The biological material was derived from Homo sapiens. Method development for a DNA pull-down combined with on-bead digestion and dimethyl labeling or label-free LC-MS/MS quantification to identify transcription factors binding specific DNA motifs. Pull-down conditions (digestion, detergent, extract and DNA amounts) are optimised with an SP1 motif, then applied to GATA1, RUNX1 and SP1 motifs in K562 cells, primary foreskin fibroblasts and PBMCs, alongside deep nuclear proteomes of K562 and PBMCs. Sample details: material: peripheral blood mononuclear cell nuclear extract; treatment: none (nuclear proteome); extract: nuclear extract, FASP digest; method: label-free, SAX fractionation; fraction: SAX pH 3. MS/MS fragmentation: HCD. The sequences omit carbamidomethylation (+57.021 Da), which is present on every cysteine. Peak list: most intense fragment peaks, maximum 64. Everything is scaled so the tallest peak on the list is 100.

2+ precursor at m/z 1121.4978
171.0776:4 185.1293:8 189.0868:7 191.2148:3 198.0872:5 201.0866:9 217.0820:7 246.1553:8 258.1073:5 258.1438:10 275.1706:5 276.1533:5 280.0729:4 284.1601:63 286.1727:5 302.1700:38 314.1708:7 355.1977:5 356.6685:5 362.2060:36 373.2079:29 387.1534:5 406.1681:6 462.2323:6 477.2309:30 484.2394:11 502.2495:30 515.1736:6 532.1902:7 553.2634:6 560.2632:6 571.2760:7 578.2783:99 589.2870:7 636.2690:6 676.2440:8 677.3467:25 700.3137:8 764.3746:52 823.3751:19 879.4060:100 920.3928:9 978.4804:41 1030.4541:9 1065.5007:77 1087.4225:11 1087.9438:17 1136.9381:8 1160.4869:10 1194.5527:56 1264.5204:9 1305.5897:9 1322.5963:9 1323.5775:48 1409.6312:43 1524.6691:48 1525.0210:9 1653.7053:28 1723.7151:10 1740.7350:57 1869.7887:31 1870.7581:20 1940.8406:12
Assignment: STIAESEDSQESVDSVTDSQK
Certainty: 99%
Close rivals: n/a
Modifications: none | Molecular formula: C88H144N24O44 | Theoretical neutral mass: 2240.9768 Da | Explained intensity: 82% | From protein: Cyclic AMP-responsive element-binding protein 1 (CREB1, P16220) | Position in protein: 89-109 | Species: Homo sapiens | Measured neutral mass: 2240.981 Da | Residues whose order the peaks leave open: S1-T2, Q20-K21
Ions assigned: 275.17 is y2, 362.21 is y3, 477.23 is y4, 578.28 is y5, 677.35 is y6, 764.37 is y7, 879.41 is y8, 978.48 is y9, 1065.50 is y10, 1194.55 is y11, 1322.60 is y12, 1409.63 is y13, 1524.67 is y14, 1653.71 is y15, 1740.74 is y16, 1869.79 is y17, 1940.84 is y18, 189.09 is b2, 302.17 is b3, 373.21 is b4, 502.25 is b5, 589.29 is b6, 920.39 is b9, 1264.52 is b12, 258.14 is y2-NH3, 560.26 is y5-H2O, 1305.59 is y12-NH3, 1723.72 is y16-NH3, 171.08 is b2-H2O, 284.16 is b3-H2O, 355.20 is b4-H2O, 484.24 is b5-H2O, 571.28 is b6-H2O, 700.31 is b7-H2O, 185.13 is int. IA, 201.09 is int. AE, 217.08 is int. ES, 258.11 is int. QE, 314.17 is int. IAE